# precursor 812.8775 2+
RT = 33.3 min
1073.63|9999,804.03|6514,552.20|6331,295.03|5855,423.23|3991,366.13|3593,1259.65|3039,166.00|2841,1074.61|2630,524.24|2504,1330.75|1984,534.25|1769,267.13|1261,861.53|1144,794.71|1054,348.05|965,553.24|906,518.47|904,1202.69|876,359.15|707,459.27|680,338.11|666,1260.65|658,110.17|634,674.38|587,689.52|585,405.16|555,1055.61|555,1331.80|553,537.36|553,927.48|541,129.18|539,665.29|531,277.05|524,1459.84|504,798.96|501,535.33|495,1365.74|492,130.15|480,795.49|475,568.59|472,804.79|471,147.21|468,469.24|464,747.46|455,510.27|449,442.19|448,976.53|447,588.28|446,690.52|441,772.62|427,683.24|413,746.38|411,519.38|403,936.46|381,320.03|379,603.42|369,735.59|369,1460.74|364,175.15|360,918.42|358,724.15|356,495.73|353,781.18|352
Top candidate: (+27.99)-HEAGEPDTATEQALK, probability 90%
Mods: formylation on the N-terminus | Calculated mass: 1623.7376 Da | Mass error: +1.7 ppm | Intensity explained: 83% | Bonds covered: 11 of 14
Explained peaks: 110.17 Imm-H; 129.18 y1-H2O; 147.21 y1; 166.00 b1; 267.13 a2; 277.05 b2-H2O; 295.03 b2; 338.11 a3; 348.05 b3-H2O; 366.13 b3; 405.16 b4-H2O; 423.23 b4; 459.27 y4; 524.24 a5; 534.25 b5-H2O; 535.33 b5-H2O M+1; 537.36 y10(2+); 552.20 b5; 553.24 b5 M+1; 588.28 y5; 689.52 y6; 746.38 b7-H2O; 804.03 precursor-H2O(2+); 861.53 y8; 918.42 b9-H2O; 936.46 b9; 976.53 y9; 1055.61 y10-H2O; 1073.63 y10; 1074.61 y10 M+1; 1202.69 y11; 1259.65 y12; 1260.65 y12 M+1; 1330.75 y13; 1331.80 y13 M+1; 1459.84 y14

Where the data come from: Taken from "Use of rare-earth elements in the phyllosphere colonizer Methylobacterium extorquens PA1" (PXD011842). Biological source: Methylorubrum extorquens PA1. Conditions of this sample: strain: PA1; material: bacterial cells. Digestion enzyme: trypsin. MS2 spectra: HCD, acquired on Orbitrap Fusion. Low-resolution MS/MS; allow 0.5 m/z on fragment masses.